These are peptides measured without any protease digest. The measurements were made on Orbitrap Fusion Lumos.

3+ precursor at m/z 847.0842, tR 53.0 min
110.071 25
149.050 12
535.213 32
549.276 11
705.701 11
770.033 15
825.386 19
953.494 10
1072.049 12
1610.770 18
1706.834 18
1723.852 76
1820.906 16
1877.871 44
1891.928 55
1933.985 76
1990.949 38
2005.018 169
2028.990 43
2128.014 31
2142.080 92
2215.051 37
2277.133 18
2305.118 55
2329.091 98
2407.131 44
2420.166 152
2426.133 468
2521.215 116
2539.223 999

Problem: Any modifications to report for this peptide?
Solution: No, nothing to report.

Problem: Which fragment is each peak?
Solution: parent+ at 2539.223; y21+ at 2426.133; b18+ at 2005.018; b21+ at 2420.166; y20+ at 2329.091; b19+ at 2142.080; b15+ at 1723.852; b17+ at 1933.985; y16+ at 1877.871; y17+ at 1990.949; y19+ at 2215.051; y4+ at 535.213; y18+ at 2128.014; imm(H) at 110.071; y14++ at 825.386; b15-NH3+ at 1706.834; b16+ at 1820.906; b5+ at 549.276

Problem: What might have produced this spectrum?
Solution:
1. IPNSHILDQYRNASNPLAHYDT: confident

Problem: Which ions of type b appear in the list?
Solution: b5, b15, b16, b17, b18, b19 and b21.